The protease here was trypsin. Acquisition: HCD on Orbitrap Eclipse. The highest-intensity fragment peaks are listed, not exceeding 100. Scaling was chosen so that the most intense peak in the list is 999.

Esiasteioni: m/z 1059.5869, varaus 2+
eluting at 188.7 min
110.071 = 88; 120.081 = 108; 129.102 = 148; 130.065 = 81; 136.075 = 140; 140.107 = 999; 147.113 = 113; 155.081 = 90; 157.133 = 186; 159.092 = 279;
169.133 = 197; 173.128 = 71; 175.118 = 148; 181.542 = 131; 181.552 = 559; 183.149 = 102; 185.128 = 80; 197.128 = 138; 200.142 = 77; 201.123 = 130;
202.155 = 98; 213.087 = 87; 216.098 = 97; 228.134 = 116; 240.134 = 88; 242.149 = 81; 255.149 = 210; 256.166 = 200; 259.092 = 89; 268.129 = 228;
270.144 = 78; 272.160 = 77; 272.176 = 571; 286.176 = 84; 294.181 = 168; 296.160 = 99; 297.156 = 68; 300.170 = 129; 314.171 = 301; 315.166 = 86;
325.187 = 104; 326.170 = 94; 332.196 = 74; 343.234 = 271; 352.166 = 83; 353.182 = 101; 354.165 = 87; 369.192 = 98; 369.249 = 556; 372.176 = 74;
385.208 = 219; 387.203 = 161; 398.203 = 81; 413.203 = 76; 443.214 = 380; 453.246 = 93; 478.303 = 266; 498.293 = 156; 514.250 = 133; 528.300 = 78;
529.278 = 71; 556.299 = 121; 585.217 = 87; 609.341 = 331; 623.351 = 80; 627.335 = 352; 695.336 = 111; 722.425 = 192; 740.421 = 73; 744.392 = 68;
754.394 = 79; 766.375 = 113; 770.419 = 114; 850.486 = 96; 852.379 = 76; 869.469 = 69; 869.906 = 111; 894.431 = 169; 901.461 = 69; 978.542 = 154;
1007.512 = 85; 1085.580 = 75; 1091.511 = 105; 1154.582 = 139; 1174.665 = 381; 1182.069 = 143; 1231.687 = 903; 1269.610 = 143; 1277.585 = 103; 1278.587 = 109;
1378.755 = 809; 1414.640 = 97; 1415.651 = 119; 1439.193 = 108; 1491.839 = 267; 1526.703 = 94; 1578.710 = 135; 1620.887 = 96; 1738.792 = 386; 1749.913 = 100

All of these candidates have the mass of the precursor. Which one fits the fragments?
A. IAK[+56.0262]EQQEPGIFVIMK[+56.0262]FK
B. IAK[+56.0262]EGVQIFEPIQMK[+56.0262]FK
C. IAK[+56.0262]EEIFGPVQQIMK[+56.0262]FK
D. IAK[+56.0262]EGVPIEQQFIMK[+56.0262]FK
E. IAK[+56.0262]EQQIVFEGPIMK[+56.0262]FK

Answer: C
Count of matched b and y ions: 10 for A, 10 for B, 18 for C, 10 for D and 10 for E.

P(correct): 90%
Fragment annotation:
m/z 1231.687: y10
m/z 1378.755: y11
m/z 369.249: b3
m/z 1174.665: y9
m/z 443.214: int(K[+56.0262]EE)
m/z 627.335: b5
m/z 609.341: y4
m/z 1491.839: y12
m/z 478.303: y3
m/z 385.208: int(AK[+56.0262]E)
m/z 722.425: y5
m/z 157.133: a2
m/z 294.181: y2
m/z 498.293: b4
m/z 978.542: y7
m/z 129.102: y1-H2O
m/z 514.250: int(AK[+56.0262]EE)
m/z 556.299: int(K[+56.0262]EEI)
m/z 147.113: y1
m/z 120.081: immonium F
m/z 325.187: int(PVQ)
m/z 1749.913: y14
m/z 850.486: y6
m/z 1620.887: y13
m/z 453.246: int(PVQQ)
m/z 354.165: int(EEI-H2O)
m/z 185.128: b2
m/z 372.176: int(EEI)
m/z 740.421: b6
m/z 869.469: b7-H2O